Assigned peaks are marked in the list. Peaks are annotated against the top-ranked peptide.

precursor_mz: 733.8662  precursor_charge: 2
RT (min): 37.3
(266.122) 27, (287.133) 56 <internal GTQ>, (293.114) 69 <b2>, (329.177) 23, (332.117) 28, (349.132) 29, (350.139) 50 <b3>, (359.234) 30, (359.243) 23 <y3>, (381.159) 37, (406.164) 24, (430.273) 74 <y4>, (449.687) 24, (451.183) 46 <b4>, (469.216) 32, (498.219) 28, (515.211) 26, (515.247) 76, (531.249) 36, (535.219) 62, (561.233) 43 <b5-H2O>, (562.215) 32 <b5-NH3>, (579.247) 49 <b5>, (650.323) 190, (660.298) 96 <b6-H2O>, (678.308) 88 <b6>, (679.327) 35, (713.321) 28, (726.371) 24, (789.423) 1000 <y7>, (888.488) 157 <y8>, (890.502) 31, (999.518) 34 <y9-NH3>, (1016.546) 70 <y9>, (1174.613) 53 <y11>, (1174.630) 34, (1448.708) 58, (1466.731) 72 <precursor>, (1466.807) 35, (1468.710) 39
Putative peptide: YEGTQVPFDAAIR
Conf.: very strong
Modifications: none; Chemical formula: C66H99N17O21; Monoisotopic mass: 1465.7201 Da; Precursor error: -1.6 ppm; Share of listed intensity explained: 68%; Bond coverage: 7 of 12; From protein: Multifunctional fatty acid oxidation complex subunit alpha FadJ (CCNA_00074, A0A0H3C4F3); Position in protein: 267-279; Species: Caulobacter vibrioides; Observed mass: 1465.718 Da; Termini: one end was not made by the enzyme

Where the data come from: Sample source (organism): Caulobacter vibrioides NA1000. Recorded for this sample: strain: NA1000; material: whole cells. Peptides were generated by digestion with trypsin. Acquired on timsTOF Pro.